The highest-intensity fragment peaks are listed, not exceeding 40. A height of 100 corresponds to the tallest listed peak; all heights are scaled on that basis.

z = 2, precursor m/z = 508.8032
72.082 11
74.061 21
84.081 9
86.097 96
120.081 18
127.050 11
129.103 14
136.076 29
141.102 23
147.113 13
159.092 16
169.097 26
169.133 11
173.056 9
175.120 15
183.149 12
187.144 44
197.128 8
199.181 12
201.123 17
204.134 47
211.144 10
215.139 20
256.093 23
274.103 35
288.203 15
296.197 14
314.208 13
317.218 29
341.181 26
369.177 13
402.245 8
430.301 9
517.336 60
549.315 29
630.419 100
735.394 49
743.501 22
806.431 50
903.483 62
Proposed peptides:
1) GDTLISLIGK | 99%
Modified residues: none | Formula: C45H81N11O15 | Calculated monoisotopic mass: 1015.5914 Da | Protein: Short-chain dehydrogenase/reductase 3 (SMACR_00403, A0A8S8ZT42) | Species: Sordaria macrospora | Neutral mass: 1015.592 Da | Stretches of unproven order: G1-D2
Assignments:
72.082 11 unknown
74.061 21 imm(T)
84.081 9 imm(K-NH3)
86.097 96 imm(L/I)
120.081 18 unknown
127.050 11 unknown
129.103 14 y1-H2O
136.076 29 unknown
141.102 23 unknown
147.113 13 y1
159.092 16 unknown
169.097 26 unknown
169.133 11 unknown
173.056 9 b2
175.120 15 unknown
183.149 12 unknown
187.144 44 int TL-CO
197.128 8 int TL-H2O
199.181 12 unknown
201.123 17 int IS
204.134 47 y2
211.144 10 unknown
215.139 20 int TL
256.093 23 b3-H2O
274.103 35 b3
288.203 15 unknown
296.197 14 int LIS-H2O
314.208 13 int LIS
317.218 29 y3
341.181 26 unknown
369.177 13 b4-H2O
402.245 8 unknown
430.301 9 y4
517.336 60 y5
549.315 29 unknown
630.419 100 y6
735.394 49 unknown
743.501 22 y7
806.431 50 unknown
903.483 62 unknown

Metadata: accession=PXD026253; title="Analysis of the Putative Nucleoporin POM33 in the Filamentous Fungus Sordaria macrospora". Sample origin: Sordaria macrospora. The proteins were cleaved with trypsin. Instrument | Q Exactive HF. Where isotope peaks gave a fragment's charge, it was converted to its singly charged m/z.